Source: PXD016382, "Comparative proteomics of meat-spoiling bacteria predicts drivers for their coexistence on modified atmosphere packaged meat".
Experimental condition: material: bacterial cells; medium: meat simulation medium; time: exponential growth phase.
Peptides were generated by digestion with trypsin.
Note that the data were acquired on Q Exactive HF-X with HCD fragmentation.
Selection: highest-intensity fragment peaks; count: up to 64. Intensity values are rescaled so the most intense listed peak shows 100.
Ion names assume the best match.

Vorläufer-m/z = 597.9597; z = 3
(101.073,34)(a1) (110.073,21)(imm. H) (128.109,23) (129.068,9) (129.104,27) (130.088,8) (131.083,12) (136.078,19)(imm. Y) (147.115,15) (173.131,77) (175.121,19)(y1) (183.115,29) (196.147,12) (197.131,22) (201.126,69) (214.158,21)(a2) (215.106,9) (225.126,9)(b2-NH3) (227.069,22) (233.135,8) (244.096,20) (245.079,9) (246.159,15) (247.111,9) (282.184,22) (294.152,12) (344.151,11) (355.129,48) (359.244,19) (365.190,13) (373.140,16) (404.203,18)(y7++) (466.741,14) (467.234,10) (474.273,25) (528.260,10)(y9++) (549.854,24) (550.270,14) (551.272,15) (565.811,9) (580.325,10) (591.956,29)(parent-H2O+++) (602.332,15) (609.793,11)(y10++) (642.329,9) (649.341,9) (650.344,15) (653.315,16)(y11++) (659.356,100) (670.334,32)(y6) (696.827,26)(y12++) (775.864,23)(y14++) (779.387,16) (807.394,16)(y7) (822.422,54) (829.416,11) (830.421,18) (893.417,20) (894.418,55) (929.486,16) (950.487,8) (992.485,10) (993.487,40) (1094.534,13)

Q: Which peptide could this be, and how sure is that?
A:
1) QLGTSSYTFHGAEHTR 99%
Likely co-fragmented peptide: EDQYGQDLAR/2 at m/z 597.78, with 245.079 b2, 246.159 y2, 359.244 y3, 373.140 b3, 474.273 y4, 602.332 y5, 659.356 y6, 822.422 y7, 950.487 y8